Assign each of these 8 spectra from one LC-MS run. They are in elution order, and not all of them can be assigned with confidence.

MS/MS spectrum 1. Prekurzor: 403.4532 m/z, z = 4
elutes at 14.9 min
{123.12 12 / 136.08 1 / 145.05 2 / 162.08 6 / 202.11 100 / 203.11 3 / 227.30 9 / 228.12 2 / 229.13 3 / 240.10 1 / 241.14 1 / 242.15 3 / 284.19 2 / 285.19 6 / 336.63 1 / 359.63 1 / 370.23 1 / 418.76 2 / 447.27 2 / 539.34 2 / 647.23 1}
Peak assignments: 539.34 y4, 370.23 y6^2, 418.76 y7^2, 447.27 y8^2, 240.10 b2, 647.23 b5, 136.08 imm Y
Candidate peptides:
  QE(-h2o)YDEAGPSIVHRK 0.15
  QEYD(-h2o)EAGPSIVHRK 0.10
  QEYDE(-h2o)AGPSIVHRK 0.10
  anything else 0.65
Too few site-determining ions to place the modification firmly.

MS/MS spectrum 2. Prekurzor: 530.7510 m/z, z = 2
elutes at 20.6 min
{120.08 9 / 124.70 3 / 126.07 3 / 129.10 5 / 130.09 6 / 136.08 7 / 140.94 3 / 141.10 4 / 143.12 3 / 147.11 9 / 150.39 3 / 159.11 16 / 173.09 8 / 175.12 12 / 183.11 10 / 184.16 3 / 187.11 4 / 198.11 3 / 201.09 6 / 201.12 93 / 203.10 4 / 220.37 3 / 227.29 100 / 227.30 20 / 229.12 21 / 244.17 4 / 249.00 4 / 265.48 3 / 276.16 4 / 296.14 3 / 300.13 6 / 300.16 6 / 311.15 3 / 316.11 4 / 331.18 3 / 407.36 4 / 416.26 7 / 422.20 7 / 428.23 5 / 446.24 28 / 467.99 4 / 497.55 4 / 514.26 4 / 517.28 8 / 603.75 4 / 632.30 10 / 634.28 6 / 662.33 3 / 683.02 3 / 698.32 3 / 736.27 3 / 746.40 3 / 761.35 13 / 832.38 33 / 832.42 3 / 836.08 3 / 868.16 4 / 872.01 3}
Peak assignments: 147.11 y1, 446.24 y3, 517.28 y4, 632.30 y5, 761.35 y6, 832.38 y7, 229.12 b2, 300.16 b3, 129.10 y1-H2O, 130.09 y1-NH3, 331.18 y2-H2O, 428.23 y3-H2O, 201.12 a2, 173.09 int AE-CO, 201.09 int AE, 300.13 int PW(ox), 316.11 int AED
Candidate peptides:
  DLAEDAPW(ox)K 0.60
  DLAEDAP(ox)WK 0.15
  anything else 0.25
Too few site-determining ions to place the modification firmly.

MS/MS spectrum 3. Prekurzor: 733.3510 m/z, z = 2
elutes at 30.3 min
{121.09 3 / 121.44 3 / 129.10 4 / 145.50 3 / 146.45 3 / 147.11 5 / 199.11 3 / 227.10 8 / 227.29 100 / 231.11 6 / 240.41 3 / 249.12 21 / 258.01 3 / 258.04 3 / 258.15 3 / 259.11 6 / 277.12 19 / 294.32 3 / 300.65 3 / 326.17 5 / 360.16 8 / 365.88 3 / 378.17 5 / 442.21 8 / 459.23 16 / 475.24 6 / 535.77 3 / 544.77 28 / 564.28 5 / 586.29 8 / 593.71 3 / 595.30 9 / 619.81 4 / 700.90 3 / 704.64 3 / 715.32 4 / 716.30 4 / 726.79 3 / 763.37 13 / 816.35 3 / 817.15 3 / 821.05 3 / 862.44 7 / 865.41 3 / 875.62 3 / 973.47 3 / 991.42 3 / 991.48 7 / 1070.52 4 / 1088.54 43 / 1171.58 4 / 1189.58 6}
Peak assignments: 147.11 y1, 564.28 y4, 763.37 y6, 862.44 y7, 991.48 y8, 1088.54 y9, 544.77 y9^2, 1189.58 y10, 595.30 y10^2, 277.12 b2, 378.17 b3, 973.47 b9, 129.10 y1-H2O, 258.15 y2-NH3, 1070.52 y9-H2O, 535.77 y9-H2O^2, 1171.58 y10-H2O, 586.29 y10-H2O^2, 259.11 b2-H2O, 360.16 b3-H2O, 249.12 a2, 199.11 int TP, 227.10 int PE, 326.17 int PEV
Candidate peptides:
  EFTPEVQAAW(diox)QK 0.85
  anything else 0.15
Chemical formula: C66H96N16O22; Calculated mass: 1464.6885 Da; Bond coverage: 8 of 11; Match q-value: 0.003; Species: Homo sapiens

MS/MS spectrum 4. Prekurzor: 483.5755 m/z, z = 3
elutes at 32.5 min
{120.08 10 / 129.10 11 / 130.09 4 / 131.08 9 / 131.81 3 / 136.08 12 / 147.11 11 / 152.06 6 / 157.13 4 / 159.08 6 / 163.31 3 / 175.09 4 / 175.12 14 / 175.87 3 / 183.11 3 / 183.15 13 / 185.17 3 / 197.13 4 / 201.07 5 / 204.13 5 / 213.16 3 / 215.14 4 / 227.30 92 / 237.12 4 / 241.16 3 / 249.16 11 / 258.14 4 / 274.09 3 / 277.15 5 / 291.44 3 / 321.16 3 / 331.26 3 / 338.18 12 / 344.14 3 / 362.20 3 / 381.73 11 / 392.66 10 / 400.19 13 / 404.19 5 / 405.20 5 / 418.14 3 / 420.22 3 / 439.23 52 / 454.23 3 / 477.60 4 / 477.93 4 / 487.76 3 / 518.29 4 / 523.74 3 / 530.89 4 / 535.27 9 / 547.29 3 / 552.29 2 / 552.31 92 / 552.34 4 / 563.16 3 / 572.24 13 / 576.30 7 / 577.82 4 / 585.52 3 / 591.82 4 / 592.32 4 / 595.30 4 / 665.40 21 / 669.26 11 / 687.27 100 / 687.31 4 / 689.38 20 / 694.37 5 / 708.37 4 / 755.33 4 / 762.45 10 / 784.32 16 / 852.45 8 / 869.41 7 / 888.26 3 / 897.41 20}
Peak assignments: 175.12 y1, 338.18 y2, 439.23 y3, 552.31 y4, 665.40 y5, 762.45 y6, 381.73 y6^2, 400.19 b3, 572.24 b5, 687.27 b6, 344.14 b6^2, 784.32 b7, 392.66 b7^2, 897.41 b8, 321.16 y2-NH3, 669.26 b6-H2O, 869.41 a8, 197.13 int LT-H2O, 215.14 int LT, 136.08 imm Y
Candidate peptides:
  RQN(deam)GDDPLLTYR 0.90
  RQ(deam)NGDDPLLTYR 0.05
Too few site-determining ions to place the modification firmly.
Chemical formula: C61H97N19O22; Calculated mass: 1447.7056 Da; Bond coverage: 8 of 11; Species: Homo sapiens

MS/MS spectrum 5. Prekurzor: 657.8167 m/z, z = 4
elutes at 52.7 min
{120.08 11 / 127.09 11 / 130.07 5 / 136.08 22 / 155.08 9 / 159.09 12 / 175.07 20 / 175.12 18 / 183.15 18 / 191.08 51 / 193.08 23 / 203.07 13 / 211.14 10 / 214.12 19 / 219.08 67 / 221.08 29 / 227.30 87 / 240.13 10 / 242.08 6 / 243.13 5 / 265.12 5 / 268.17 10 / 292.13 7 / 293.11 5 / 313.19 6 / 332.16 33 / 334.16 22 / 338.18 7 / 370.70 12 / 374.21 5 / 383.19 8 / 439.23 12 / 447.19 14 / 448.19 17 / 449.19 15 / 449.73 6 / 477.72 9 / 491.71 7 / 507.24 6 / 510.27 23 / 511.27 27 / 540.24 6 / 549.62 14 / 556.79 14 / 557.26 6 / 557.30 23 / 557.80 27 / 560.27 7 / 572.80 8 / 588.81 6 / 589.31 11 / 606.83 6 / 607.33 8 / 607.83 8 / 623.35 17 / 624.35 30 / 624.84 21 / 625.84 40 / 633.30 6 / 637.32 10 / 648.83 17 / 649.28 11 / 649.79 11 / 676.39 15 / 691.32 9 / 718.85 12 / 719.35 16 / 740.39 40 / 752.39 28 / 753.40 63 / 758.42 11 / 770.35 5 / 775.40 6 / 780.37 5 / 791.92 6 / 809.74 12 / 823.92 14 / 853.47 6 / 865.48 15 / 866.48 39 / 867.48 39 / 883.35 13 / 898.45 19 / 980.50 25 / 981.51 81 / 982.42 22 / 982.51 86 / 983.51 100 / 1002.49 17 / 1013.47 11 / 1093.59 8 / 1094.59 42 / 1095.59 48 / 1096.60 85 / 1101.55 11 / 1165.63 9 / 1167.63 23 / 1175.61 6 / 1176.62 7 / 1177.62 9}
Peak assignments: 175.12 y1, 740.39 y6, 370.70 y6^2, 853.47 y7, 572.80 y10^2, 637.32 y11^2, 718.85 y12^2, 775.40 y13^2, 823.92 y14^2, 549.62 y14^3, 203.07 b2, 883.35 b9, 982.42 b10, 491.71 b10^2, 540.24 b11^2, 676.39 y6-CH4SO, 791.92 y14-CH4SO^2, 242.08 b3-H2O, 175.07 a2, 136.08 imm Y, 719.35 y12^2 iso1
Candidate peptides:
  DSGDGVTHNVPIYEGYALPHAIM(ox)R 0.75
  DSGDGVTHNVPIYEGYALP(ox)HAIMR 0.10
Too few site-determining ions to place the modification firmly.

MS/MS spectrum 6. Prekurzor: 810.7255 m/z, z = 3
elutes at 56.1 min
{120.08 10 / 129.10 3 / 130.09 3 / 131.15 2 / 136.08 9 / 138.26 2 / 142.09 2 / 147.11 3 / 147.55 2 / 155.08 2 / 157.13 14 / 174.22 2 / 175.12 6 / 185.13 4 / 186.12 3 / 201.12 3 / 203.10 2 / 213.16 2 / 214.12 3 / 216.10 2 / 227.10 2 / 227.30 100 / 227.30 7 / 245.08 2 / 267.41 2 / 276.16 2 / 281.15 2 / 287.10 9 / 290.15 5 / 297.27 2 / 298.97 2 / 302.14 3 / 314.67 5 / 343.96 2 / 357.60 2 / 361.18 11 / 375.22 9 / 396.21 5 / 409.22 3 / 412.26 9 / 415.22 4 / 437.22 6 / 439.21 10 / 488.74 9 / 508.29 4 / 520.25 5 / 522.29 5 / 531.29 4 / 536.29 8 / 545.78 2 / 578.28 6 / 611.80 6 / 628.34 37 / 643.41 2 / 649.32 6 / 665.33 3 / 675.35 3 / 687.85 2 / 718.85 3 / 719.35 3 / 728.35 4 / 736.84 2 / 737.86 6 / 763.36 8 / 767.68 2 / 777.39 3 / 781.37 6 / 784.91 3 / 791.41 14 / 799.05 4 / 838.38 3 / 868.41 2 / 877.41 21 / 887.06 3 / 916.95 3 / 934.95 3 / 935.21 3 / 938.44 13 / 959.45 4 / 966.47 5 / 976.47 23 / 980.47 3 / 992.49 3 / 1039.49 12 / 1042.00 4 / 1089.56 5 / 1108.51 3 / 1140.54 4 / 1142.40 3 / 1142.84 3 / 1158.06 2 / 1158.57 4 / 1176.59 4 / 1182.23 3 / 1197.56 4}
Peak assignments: 175.12 y1, 290.15 y2, 361.18 y3, 531.29 y5, 628.34 y6, 314.67 y6^2, 791.41 y7, 396.21 y7^2, 938.44 y8, 1039.49 y9, 520.25 y9^2, 1140.54 y10, 1197.56 y11, 777.39 y15^2, 302.14 b2, 415.22 b3, 578.28 b4, 649.32 b5, 763.36 b6, 877.41 b7, 439.21 b7^2, 976.47 b8, 488.74 b8^2, 1089.56 b9, 1176.59 b10, 718.85 y14-H2O^2, 959.45 b8-NH3, 1158.57 b10-H2O, 737.86 b14-H2O^2, 155.08 int PG, 157.13 int IA-CO, 185.13 int IA, 186.12 int NV-CO, 201.12 int LS, 203.10 int TT, 213.16 int VL, 214.12 int NV, 216.10 int GGT, 136.08 imm Y, 719.35 y14-H2O^2 iso1
Candidate peptides:
  K(cm)DLYANNVLSGGTTM(ox)YPGIADR 0.65
  anything else 0.35

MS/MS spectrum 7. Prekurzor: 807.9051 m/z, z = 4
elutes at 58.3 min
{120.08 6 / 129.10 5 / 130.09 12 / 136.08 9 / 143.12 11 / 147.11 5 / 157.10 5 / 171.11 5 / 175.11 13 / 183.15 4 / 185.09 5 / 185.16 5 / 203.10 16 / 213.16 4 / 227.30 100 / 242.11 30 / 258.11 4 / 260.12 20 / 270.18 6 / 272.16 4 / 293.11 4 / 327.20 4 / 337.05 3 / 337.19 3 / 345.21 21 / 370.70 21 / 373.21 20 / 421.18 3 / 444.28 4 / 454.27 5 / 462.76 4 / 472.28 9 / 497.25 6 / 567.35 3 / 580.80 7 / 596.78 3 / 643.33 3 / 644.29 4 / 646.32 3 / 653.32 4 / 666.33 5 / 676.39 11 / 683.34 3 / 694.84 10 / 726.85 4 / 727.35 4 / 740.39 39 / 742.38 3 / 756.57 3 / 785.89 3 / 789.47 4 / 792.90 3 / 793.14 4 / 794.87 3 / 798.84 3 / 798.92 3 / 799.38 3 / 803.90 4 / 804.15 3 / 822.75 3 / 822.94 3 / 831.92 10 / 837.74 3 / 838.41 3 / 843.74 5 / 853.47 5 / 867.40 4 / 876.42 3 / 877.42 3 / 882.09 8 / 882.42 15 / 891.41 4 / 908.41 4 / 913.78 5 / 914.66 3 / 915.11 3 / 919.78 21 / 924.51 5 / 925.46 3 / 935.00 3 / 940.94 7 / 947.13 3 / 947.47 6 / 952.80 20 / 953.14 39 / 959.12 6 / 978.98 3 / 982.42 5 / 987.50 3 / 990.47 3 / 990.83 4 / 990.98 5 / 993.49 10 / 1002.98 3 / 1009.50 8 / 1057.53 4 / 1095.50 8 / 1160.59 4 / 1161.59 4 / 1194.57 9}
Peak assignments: none made
Candidate peptides: no peptide assigned

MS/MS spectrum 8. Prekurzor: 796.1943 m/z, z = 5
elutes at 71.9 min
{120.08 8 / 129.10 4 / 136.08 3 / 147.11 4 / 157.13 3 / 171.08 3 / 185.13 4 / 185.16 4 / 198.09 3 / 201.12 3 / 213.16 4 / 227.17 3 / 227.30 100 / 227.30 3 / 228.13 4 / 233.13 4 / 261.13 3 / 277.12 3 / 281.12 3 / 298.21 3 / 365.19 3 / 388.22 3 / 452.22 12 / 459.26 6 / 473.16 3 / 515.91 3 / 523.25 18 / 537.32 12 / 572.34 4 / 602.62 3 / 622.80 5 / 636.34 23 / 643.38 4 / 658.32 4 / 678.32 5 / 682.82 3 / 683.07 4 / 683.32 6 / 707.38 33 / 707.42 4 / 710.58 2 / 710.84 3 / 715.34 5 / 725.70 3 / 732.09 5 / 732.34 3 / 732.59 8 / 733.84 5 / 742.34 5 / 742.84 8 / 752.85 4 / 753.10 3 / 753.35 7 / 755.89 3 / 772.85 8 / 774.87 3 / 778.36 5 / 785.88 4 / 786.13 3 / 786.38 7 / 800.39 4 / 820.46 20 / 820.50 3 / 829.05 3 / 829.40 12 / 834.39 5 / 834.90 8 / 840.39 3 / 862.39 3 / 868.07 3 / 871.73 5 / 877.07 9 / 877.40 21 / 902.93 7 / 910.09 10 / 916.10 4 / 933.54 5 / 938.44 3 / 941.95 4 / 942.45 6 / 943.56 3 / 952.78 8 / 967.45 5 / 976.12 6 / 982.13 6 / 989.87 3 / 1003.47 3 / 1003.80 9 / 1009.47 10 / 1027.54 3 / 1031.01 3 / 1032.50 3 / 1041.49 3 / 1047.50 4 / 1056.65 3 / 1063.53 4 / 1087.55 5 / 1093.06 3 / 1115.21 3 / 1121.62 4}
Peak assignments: 147.11 y1, 365.19 y3, 452.22 y4, 523.25 y5, 636.34 y6, 707.38 y7, 820.46 y8, 933.54 y9, 1121.62 y11, 622.80 b10^2, 658.32 b11^2, 715.34 b12^2, 772.85 b13^2, 829.40 b14^2, 902.93 b15^2, 967.45 b16^2, 683.32 b17^3, 834.39 b21^3, 877.07 b22^3, 910.09 b23^3, 952.78 b24^3, 129.10 y1-H2O, 201.12 y2-NH3, 388.22 y4-CH4SO, 459.26 y5-CH4SO, 572.34 y6-CH4SO, 643.38 y7-CH4SO, 298.21 int LLA, 120.08 imm F, 136.08 imm Y, 877.40 b22^3 iso1
Candidate peptides:
  YGVK(cm)PHDIFEANDLFENTNHTQVQSTLLALASM(ox)AK 0.65
  anything else 0.35

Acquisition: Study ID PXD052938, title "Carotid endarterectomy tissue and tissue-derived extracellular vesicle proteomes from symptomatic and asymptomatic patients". Sample origin: Homo sapiens. Proteins were subjected to digestion with trypsin. The fragmentation method was HCD, and the measurements were made on Orbitrap Exploris 480.